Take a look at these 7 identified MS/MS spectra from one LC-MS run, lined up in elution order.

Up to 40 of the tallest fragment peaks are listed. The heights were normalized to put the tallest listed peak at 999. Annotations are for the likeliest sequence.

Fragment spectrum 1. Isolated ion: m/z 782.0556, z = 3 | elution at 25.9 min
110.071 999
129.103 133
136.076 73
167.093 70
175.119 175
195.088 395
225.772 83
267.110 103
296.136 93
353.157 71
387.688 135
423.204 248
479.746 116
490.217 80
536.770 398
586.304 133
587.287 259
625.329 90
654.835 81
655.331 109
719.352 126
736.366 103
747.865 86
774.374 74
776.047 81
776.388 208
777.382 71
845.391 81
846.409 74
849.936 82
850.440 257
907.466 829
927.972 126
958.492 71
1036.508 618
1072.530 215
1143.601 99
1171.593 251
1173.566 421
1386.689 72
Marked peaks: 175.119 = y1, 625.329 = y5, 850.440 = y7, 907.466 = y8, 1036.508 = y9, 1173.566 = y10, 587.287 = y10++, 1386.689 = y12, 849.936 = y16++, 927.972 = y18++, 195.088 = b2, 296.136 = b3, 353.157 = b4, 490.217 = b5, 774.374 = b9, 387.688 = b9++, 845.391 = b10, 423.204 = b10++, 958.492 = b11, 479.746 = b11++, 1072.530 = b12, 536.770 = b12++, 1171.593 = b13, 586.304 = b13++, 654.835 = b14++, 719.352 = b15++, 747.865 = b16++, 736.366 = y6-NH3, 777.382 = y14-NH3++, 167.093 = a2, 1143.601 = a13, 776.047 = prec-H2O+++, 776.388 = prec-NH3+++, 267.110 = HE internal, 110.071 = Imm-H, 136.076 = Imm-Y, 655.331 = b14++ M+1
Putative peptide: HGTGHGVGAALNVHEGPQSISYR
Confidence in the match: almost certain
Formula: C100H154N34O32 | Precursor error: -0.8 ppm | Bonds covered: 15 of 22 | Order not shown by the fragments: H1-G2, G6-V7, G8-A9, P17-Q18, S19-Y22

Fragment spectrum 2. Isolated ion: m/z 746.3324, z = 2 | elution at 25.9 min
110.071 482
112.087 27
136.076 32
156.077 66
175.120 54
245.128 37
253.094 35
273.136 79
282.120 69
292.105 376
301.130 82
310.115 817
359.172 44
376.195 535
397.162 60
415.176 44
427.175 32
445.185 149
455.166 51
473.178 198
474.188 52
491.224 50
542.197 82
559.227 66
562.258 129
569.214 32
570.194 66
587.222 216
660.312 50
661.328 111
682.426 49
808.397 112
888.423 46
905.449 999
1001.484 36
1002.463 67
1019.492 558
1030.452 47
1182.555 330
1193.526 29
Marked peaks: 175.120 = y1, 376.195 = y4, 491.224 = y5, 562.258 = y6, 661.328 = y7, 808.397 = y8, 905.449 = y9, 1019.492 = y10, 1182.555 = y11, 660.312 = y12++, 310.115 = b3, 473.178 = b4, 587.222 = b5, 245.128 = y2-NH3, 888.423 = y9-NH3, 1001.484 = y10-H2O, 1002.463 = y10-NH3, 292.105 = b3-H2O, 455.166 = b4-H2O, 569.214 = b5-H2O, 570.194 = b5-NH3, 282.120 = a3, 445.185 = a4, 559.227 = a5, 253.094 = DH internal, 273.136 = HY-CO internal, 301.130 = HY internal, 359.172 = NPF internal, 415.176 = HYN internal, 110.071 = Imm-H, 112.087 = Imm-R-NH3, 136.076 = Imm-Y
Putative peptide: GDHYNPFVADGGSR
Confidence in the match: almost certain
Formula: C64H90N20O22 | Precursor error: -2.4 ppm | Bonds covered: 10 of 13 | Order not shown by the fragments: G1-D2, G11-S13

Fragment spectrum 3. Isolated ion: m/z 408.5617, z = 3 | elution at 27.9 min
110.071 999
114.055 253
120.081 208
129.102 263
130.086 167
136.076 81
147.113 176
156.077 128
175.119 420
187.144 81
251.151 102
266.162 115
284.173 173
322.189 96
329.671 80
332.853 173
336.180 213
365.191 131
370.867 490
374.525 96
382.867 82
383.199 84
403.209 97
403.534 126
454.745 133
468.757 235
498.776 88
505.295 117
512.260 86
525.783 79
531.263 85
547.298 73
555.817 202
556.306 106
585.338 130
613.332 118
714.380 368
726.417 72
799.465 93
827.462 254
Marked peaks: 147.113 = y1, 284.173 = y2, 505.295 = y8++, 555.817 = y9++, 114.055 = b1, 129.102 = y1-H2O, 130.086 = y1-NH3, 266.162 = y2-H2O, 110.071 = Imm-H
Putative peptide: [Acetyl]-ATLRVDEIHK
Confidence in the match: highly likely
Formula: C53H90N16O17 | Precursor error: -3.0 ppm | Bonds covered: 4 of 9 | Order not shown by the fragments: L3-I8

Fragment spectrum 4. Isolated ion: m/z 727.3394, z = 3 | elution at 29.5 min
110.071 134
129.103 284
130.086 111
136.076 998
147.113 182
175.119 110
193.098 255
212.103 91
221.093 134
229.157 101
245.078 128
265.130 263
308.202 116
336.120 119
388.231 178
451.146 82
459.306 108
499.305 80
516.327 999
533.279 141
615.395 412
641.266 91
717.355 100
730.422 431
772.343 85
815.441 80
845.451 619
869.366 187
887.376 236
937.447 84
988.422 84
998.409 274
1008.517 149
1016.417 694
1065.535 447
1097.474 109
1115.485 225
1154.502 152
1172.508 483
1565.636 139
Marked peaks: 147.113 = y1, 459.306 = y4, 516.327 = y5, 615.395 = y6, 308.202 = y6++, 730.422 = y7, 845.451 = y8, 1008.517 = y9, 1065.535 = y10, 245.078 = b2, 772.343 = b6, 887.376 = b7, 1016.417 = b8, 1115.485 = b9, 1172.508 = b10, 1565.636 = b13, 129.103 = y1-H2O, 130.086 = y1-NH3, 499.305 = y5-NH3, 869.366 = b7-H2O, 998.409 = b8-H2O, 1097.474 = b9-H2O, 1154.502 = b10-H2O, 988.422 = a8, 193.098 = GY-CO internal, 221.093 = GY internal, 336.120 = GYD internal, 451.146 = GYDD internal, 136.076 = Imm-Y
Putative peptide: EDEERLDEVGYDDVGGVRK
Confidence in the match: almost certain
Formula: C90H142N26O37 | Precursor error: -3.0 ppm | Bonds covered: 12 of 18 | Order not shown by the fragments: E1-D2, E3-L6, G16-R18

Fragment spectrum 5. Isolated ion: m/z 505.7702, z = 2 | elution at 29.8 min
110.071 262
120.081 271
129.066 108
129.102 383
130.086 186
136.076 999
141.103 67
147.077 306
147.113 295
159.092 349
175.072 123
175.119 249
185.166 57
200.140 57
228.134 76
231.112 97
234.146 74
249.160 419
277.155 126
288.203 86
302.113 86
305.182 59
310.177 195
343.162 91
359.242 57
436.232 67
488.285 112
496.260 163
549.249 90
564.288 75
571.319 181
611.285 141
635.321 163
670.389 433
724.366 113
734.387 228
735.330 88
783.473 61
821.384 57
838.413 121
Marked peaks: 175.119 = y1, 288.203 = y2, 359.242 = y3, 488.285 = y4, 635.321 = y5, 734.387 = y6, 277.155 = b2, 571.319 = y5-CH4SO, 670.389 = y6-CH4SO, 783.473 = y7-CH4SO, 249.160 = a2, 136.076 = Imm-Y
Putative peptide: YLVM[Oxidation]EAIR
Confidence in the match: almost certain
Formula: C45H75N11O13S | Precursor error: -0.8 ppm | Bonds covered: 6 of 7 | Order not shown by the fragments: Y1-L2

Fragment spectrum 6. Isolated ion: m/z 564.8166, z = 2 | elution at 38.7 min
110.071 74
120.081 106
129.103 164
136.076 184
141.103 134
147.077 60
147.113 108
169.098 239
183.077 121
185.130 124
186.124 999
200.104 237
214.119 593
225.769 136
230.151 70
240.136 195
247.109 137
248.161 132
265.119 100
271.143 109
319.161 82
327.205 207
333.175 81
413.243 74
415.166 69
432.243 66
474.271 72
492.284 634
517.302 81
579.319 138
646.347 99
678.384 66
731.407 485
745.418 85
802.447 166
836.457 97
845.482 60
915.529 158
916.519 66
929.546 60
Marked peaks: 147.113 = y1, 333.175 = y3, 517.302 = y5, 646.347 = y6, 745.418 = y7, 929.546 = y9, 200.104 = b2, 271.143 = b3, 129.103 = y1-H2O, 186.124 = y2-H2O, 183.077 = b2-NH3
Putative peptide: AQALVEALEGK
Confidence in the match: highly likely
Formula: C49H85N13O17 | Precursor error: +0.0 ppm | Bonds covered: 7 of 10 | Order not shown by the fragments: A1-Q2, A7-L8, E9-G10

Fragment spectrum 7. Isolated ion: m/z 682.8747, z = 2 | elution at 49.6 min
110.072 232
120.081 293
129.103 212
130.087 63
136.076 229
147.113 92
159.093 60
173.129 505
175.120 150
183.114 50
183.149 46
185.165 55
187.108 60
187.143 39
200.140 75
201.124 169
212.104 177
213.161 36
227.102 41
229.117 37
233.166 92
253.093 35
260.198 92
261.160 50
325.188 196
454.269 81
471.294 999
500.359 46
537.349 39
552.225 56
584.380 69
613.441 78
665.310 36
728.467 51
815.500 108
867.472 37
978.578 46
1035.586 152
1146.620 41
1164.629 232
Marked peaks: 175.120 = y1, 500.359 = y4, 613.441 = y5, 728.467 = y6, 815.500 = y7, 1035.586 = y9, 1164.629 = y10, 201.124 = b2, 1146.620 = y10-H2O, 183.114 = b2-H2O, 173.129 = a2, 136.076 = Imm-Y
Putative peptide: TVEGYSDIIVLR
Confidence in the match: almost certain
Formula: C61H101N15O20 | Precursor error: +0.1 ppm | Bonds covered: 7 of 11 | Order not shown by the fragments: T1-V2, G4-Y5, I9-L11

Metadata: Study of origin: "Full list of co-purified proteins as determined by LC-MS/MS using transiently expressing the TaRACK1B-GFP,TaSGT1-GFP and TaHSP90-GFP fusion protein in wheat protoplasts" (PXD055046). Biological source: Triticum aestivum. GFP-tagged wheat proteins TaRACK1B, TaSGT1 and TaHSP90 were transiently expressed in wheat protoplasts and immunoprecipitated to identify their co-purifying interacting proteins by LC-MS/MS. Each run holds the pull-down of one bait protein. Digested with trypsin. Fragmented by HCD.